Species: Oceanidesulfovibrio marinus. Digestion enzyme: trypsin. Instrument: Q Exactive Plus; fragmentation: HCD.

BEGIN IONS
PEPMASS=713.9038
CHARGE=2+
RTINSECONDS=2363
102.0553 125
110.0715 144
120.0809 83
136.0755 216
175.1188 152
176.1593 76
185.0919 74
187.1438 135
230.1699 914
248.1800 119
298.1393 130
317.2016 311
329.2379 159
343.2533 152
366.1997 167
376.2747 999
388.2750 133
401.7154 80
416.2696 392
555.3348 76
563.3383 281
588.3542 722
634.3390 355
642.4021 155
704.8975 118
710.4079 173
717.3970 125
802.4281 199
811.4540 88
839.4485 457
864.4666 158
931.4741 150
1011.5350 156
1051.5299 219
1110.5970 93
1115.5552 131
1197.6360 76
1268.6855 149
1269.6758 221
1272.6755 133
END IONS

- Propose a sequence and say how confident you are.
  [TMT6plex]-SVFFEPDK[TMT6plex]
P(correct): 0.99

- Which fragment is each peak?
  m/z 376.2747: y1
m/z 588.3542: y3
m/z 717.3970: y4
m/z 864.4666: y5
m/z 1011.5350: y6
m/z 1110.5970: y7
m/z 317.2016: b1
m/z 416.2696: b2
m/z 563.3383: b3
m/z 710.4079: b4
m/z 839.4485: b5
m/z 1051.5299: b7
m/z 388.2750: a2
m/z 811.4540: a5
m/z 704.8975: parent-18^2
m/z 102.0553: immonium E
m/z 120.0809: immonium F
m/z 230.1699: whole tag

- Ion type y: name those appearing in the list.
  y1, y3, y4, y5, y6 and y7.

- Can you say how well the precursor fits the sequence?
  Calculated m/z 713.9028 implies an error of +1.5 ppm.